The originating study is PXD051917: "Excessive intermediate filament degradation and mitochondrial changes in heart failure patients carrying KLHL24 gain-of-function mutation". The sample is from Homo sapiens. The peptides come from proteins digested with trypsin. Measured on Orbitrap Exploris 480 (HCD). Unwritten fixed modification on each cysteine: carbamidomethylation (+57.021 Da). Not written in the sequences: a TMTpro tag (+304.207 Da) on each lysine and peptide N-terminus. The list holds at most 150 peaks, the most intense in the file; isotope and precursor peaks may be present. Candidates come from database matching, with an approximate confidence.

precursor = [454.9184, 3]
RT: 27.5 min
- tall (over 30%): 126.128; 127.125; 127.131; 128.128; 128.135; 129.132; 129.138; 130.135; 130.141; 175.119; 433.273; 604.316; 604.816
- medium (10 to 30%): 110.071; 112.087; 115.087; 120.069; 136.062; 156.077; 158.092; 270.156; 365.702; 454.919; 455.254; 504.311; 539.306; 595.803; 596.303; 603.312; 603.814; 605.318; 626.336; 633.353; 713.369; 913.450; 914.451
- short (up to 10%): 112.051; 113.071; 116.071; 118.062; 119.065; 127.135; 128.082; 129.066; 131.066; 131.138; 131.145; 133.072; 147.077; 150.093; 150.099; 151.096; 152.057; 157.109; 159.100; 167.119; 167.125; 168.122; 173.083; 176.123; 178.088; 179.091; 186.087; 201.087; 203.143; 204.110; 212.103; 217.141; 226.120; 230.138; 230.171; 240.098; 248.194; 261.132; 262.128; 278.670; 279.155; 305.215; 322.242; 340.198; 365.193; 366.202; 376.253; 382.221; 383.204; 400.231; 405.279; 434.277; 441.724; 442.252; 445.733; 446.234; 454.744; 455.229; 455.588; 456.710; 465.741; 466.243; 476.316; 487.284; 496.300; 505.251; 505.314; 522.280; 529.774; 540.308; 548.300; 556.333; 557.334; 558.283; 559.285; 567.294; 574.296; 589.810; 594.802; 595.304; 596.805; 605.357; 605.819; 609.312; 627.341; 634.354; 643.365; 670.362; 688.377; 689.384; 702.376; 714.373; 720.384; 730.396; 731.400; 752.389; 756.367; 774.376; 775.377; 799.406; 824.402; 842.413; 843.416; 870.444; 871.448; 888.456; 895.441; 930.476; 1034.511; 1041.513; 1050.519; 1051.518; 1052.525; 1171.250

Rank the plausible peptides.
QAESSPQRR
Confidence: near certain
Runners-up: none

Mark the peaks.
112.087 → imm(R-NH3)
126.128 → reporter ion
127.125 → reporter ion
127.131 → reporter ion
127.135 → reporter ion
128.128 → reporter ion
128.135 → reporter ion
129.132 → reporter ion
129.138 → reporter ion
130.135 → reporter ion
130.141 → reporter ion
131.138 → reporter ion
131.145 → reporter ion
157.109 → y1-H2O+
158.092 → y1-NH3+
175.119 → y1+
176.123 → y1+ M+1
201.087 → internal-AE
226.120 → internal-PQ
270.156 → y4-NH3++
278.670 → y4++
305.215 → intact tag
365.702 → y6++
366.202 → y6++ M+1
382.221 → internal-PQR
405.279 → a1+
433.273 → b1+
434.277 → b1+ M+1
442.252 → y3-NH3+
454.919 → p+++
455.254 → p+++ M+1
455.588 → p+++ M+2
465.741 → y8++
466.243 → y8++ M+1
476.316 → a2+
487.284 → b2-NH3+
504.311 → b2+
505.314 → b2+ M+1
539.306 → y4-NH3+
540.308 → y4-NH3+ M+1
556.333 → y4+
557.334 → y4+ M+1
605.357 → a3+
626.336 → y5-NH3+
627.341 → y5-NH3+ M+1
633.353 → b3+
634.354 → b3+ M+1
643.365 → y5+
702.376 → b4-H2O+
713.369 → y6-NH3+
714.373 → y6-NH3+ M+1
720.384 → b4+
730.396 → y6+
731.400 → y6+ M+1
842.413 → y7-NH3+
843.416 → y7-NH3+ M+1
913.450 → y8-NH3+
914.451 → y8-NH3+ M+1
930.476 → y8+